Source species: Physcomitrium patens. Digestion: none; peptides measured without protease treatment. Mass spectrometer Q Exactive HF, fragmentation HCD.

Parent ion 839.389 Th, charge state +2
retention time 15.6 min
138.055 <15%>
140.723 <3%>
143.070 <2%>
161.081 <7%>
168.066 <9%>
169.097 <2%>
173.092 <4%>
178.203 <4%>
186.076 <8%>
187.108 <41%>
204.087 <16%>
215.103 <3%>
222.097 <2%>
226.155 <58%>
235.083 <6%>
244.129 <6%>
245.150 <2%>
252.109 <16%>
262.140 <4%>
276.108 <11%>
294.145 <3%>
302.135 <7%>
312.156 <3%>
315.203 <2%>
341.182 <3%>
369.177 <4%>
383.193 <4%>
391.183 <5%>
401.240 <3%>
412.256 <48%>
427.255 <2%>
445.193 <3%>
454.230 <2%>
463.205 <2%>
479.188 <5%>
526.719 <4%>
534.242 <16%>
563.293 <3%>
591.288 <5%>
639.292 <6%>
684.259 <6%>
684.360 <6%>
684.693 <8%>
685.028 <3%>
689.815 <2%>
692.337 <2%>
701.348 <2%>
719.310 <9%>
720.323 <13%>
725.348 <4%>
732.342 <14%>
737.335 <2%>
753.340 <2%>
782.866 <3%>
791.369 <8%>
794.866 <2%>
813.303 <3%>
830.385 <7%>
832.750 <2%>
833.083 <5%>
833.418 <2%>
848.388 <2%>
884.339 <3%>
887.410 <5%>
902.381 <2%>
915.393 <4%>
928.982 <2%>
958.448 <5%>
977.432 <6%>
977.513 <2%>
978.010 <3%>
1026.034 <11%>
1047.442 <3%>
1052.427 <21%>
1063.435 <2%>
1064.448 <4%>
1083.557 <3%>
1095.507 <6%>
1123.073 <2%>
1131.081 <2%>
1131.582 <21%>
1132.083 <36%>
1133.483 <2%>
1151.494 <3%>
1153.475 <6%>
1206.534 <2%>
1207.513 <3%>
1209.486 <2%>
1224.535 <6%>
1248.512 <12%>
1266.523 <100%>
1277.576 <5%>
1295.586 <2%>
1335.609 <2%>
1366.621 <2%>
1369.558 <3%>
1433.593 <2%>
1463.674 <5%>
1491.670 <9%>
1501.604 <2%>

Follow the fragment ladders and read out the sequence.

The neutral mass of the precursor (m/z 839.389, 2+) is 1676.763 Da.

y series (read from the C-terminus; start 19.018, water plus a proton):
y2 187.108: +168.090 = a gap (could be A + P, in either order)
y3 315.203: +128.095 = K
y4 412.256: +97.053 = P
y 701.348: +289.092 = a gap (could be C + W, in either order)
y 830.385: +129.037 = E
y 887.410: +57.025 = G
y 958.448: +71.038 = A
y 1095.507: +137.059 = H
y 1295.586: +200.079 = a gap (could be A + E, or C + P, in either order)
y 1366.621: +71.035 = A
y 1463.674: +97.053 = P
Between the last y ion and the whole peptide (MH+): 214.10 = a gap (could be D + V, in either order)

b ions: N-terminus first, starting mass one proton (1.007):
b2 215.103: +214.096 = a gap (could be D + V, in either order)
b3 312.156: +97.053 = P
b4 383.193: +71.037 = A
b5 454.230: +71.037 = A
b 791.369: +337.139 = a gap (residues unknown)
b 848.388: +57.019 = G
b 977.432: +129.044 = E
b 1151.494: +174.062 = a gap (could be A + C, or S + S, in either order)
b 1266.523: +115.029 = D
b 1491.670: +225.147 = a gap (could be K + P, in either order)
Difference between MH+ less water and the last b ion: 168.09 = a gap (could be A + P, in either order)

The complement of y 1095.507 lies 129.04 from b 454.230: E

These steps get as far as (214.096 Da)PAAEHAGE(174.062 Da)DPK(168.090 Da), leaving the gaps open.

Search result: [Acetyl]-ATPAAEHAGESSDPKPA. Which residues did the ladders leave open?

[Acetyl]-AT accounts for the 214.096 gap (calc. 214.095).
SS accounts for the 174.062 gap (calc. 174.064).
PA accounts for the 168.090 gap (calc. 168.090).
The peptide's calculated mass is 1676.764 Da.

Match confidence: 99%
Peaks accounted for:
1266.523: b13
226.155: internal-PK
412.256: y4
187.108: y2
732.342: y15++
1248.512: b13-H2O
1491.670: b15
791.369: b8
830.385: y8
977.432: b10
1095.507: y11
639.292: y13-H2O++
958.448: y10
887.410: y9
1277.576: y13-H2O
1463.674: y15
369.177: internal-PAAE
383.193: b4
341.182: internal-DPK
215.103: b2
294.145: b3-H2O
782.866: y16++
1207.513: y12-NH3
1151.494: b12
312.156: b3
454.230: b5
1295.586: y13
848.388: b9
315.203: y3
1133.483: b12-H2O
794.866: b16++
169.097: y2-H2O
1366.621: y14
737.335: b15-H2O++
1206.534: y12-H2O
701.348: y7